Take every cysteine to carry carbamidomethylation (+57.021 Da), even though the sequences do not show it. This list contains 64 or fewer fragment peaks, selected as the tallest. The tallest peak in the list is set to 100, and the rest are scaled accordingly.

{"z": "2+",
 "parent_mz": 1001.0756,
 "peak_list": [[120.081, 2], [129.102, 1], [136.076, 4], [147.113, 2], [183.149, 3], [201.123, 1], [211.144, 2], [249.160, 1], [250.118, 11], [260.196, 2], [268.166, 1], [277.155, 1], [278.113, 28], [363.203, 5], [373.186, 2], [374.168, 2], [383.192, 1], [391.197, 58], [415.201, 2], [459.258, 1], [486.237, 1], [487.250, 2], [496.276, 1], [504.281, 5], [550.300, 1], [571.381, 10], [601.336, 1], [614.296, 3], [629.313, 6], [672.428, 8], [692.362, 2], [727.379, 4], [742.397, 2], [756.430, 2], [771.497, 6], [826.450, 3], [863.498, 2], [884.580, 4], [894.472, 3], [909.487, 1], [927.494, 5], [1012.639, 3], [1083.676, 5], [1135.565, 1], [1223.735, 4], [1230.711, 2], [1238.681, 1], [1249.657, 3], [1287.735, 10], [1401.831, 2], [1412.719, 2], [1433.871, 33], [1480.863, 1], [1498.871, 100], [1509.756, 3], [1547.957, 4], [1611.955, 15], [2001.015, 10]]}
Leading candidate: NYLLPLGM[Oxidation]AQIVTPTLLK
Est. probability: 0.99
Modified residues: oxidation on M8
Molecular formula: C93H157N21O25S
Calculated monoisotopic mass: 2000.1380 Da
Error: -0.7 ppm
Bonds covered: 14 of 17
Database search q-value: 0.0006
From protein: Large ribosomal subunit protein bL9c-like isoform X1 (LOC107817294, A0AC58RZD1)
Order not fixed by the main ion series: N1-Y2, P14-L16
Peak labels:
147.113 → y1
260.196 → y2
571.381 → y5
672.428 → y6
771.497 → y7
884.580 → y8
1012.639 → y9
1083.676 → y10
1230.711 → y11
1287.735 → y12
278.113 → b2
391.197 → b3
504.281 → b4
601.336 → b5
129.102 → y1-H2O
1223.735 → y12-CH4SO
1433.871 → y14-CH4SO
373.186 → b3-H2O
374.168 → b3-NH3
487.250 → b4-NH3
250.118 → a2
363.203 → a3
183.149 → internal LP-CO
201.123 → internal VT
211.144 → internal LP
249.160 → internal YL-CO
268.166 → internal PLG
277.155 → internal YL
415.201 → internal PLGM[Oxidation]
486.237 → internal PLGM[Oxidation]A
614.296 → internal PLGM[Oxidation]AQ
136.076 → immonium Y

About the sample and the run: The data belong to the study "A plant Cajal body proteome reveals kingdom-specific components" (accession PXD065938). The sample was sourced from Nicotiana benthamiana. Conditions of this sample: material: leaf nuclear fractions and isolated Cajal bodies; extract: fluorescence-activated sorted nuclei and particles, crosslink reversed; method: label-free, Orbitrap Exploris 480, top20 HCD; pooled peak list. Protease for the digest: trypsin. Fragments with a clear isotope pattern were recalculated as singly charged ions.